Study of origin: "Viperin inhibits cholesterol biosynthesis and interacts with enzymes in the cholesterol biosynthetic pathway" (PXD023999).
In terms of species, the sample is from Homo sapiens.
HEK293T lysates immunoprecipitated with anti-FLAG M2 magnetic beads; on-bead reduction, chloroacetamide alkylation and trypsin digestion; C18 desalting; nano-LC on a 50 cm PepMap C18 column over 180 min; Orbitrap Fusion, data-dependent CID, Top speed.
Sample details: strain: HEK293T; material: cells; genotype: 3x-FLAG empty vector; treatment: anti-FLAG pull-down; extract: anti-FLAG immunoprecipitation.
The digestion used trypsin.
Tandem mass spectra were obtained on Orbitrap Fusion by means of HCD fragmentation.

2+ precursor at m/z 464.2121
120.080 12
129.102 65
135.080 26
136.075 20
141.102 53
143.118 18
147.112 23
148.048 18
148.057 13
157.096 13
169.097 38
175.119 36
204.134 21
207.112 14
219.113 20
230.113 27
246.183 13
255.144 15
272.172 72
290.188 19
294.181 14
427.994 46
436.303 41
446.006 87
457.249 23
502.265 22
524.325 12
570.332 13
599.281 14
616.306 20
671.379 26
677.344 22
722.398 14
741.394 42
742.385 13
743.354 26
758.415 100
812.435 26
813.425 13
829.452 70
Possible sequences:
#1 [Gln->pyro-Glu]-QEANTEPR: almost certain
Modified residues: cyclisation to pyroglutamate on the N-terminus
Molecular formula: C37H58N12O16
Mass error: +0.3 ppm
Share of listed intensity explained: 15%
Backbone bonds with an ion: 4 of 7
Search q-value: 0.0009
Protein: Signal recognition particle subunit SRP68 (SRP68, Q9UHB9)
Species: Homo sapiens
Precursor neutral mass: 926.410 Da
Order not fixed by the main ion series: Q1-A3, T5-E6
Annotated peaks: 175.119 (y1), 255.144 (y2-NH3), 272.172 (y2), 502.265 (y4), 599.281 (y5-NH3), 616.306 (y5)